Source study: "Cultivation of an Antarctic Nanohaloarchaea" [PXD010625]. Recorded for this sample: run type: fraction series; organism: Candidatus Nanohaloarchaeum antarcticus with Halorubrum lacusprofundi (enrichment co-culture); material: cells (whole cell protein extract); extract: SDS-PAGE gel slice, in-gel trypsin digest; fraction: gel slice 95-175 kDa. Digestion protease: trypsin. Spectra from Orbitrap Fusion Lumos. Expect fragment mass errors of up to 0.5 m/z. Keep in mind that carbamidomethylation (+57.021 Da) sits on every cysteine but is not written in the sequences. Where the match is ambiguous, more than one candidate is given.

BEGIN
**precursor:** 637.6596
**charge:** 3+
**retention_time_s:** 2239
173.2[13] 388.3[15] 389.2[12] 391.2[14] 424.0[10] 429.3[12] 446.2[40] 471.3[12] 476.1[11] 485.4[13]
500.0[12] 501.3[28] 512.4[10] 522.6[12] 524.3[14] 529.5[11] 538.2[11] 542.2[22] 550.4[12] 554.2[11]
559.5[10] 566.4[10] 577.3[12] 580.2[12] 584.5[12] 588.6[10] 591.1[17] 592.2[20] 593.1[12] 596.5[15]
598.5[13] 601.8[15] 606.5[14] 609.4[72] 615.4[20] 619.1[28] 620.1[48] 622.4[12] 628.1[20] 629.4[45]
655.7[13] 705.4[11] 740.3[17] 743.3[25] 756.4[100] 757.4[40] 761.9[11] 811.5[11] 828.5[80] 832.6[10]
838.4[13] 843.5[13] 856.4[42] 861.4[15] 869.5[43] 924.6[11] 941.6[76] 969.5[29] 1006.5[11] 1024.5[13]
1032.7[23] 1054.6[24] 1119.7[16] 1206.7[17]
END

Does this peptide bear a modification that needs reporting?
No, there is none to report.

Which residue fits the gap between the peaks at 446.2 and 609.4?
The interval measures 163.2 and matches tyrosine (Y), residue mass 163.1.

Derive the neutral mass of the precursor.
Result 1909.957 Da; calc: (m/z − 1.00728) × 3.

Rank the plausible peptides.
SIGYVGQSSYLFYGTIR
Reliability: 99%

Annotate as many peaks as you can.
446.2,y4
609.4,y5
756.4,y6
869.5,y7
1032.7,y8
1119.7,y9
1206.7,y10
577.3,b6
705.4,b7
761.9,b14²⁺
429.3,y4-NH3
861.4,b9-H2O
1024.5,b10-H2O
173.2,a2
757.4,y6+i

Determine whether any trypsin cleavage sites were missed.
None.

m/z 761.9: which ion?
It is b14²⁺ at m/z 761.9: the first 14 residues (SIGYVGQSSYLFYG), charge 2+.